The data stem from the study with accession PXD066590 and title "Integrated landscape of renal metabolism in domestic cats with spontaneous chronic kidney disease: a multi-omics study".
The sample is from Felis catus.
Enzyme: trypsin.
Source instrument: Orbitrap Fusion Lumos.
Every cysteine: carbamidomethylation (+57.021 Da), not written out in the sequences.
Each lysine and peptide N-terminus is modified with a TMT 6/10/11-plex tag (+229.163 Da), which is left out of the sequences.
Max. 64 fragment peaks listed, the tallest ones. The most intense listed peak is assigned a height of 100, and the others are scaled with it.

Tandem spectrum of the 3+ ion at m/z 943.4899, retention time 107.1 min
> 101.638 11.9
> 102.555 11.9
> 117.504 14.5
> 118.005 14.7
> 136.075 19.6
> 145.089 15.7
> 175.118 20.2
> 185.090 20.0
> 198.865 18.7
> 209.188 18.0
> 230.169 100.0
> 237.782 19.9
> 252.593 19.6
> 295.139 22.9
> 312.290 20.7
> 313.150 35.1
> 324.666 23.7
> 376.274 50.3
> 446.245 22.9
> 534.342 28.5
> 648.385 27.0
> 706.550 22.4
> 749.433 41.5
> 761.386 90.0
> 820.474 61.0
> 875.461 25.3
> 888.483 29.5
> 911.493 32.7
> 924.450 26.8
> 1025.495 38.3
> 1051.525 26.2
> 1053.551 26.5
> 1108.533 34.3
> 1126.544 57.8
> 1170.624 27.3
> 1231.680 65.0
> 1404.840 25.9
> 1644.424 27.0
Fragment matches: 376.274: y1+ +K, 534.342: y3+ +SA, 648.385: y4+ +N, 749.433: y5+ +T, 820.474: y6+ +A, 1231.680: y10+, 446.245: b2+ +ES, 761.386: b5+ +VTD, 924.450: b6+ +Y, 1025.495: b7+ +T, 1126.544: b8+ +T, 1108.533: b8-H2O+, 185.090: internal PS, 295.139: internal PNT-H2O, 313.150: internal PNT, 136.075: imm Y, 230.169: tag ion
Likeliest peptide: ESVTDYTTPSSSLPNTVATNSAK
Match confidence: 0.99
Modified residues: only the fixed ones | Elemental formula: C115[13C]8H200N28[15N]2O45 | Calculated monoisotopic mass: 2827.4493 Da | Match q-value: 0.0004 | Source protein: BAT2 N-terminal domain-containing protein (PRRC2C, A0ABI7WD04) | Order not fixed by the main ion series: E1-S2, V3-D5, P9-L13, P14-V17, S21-A22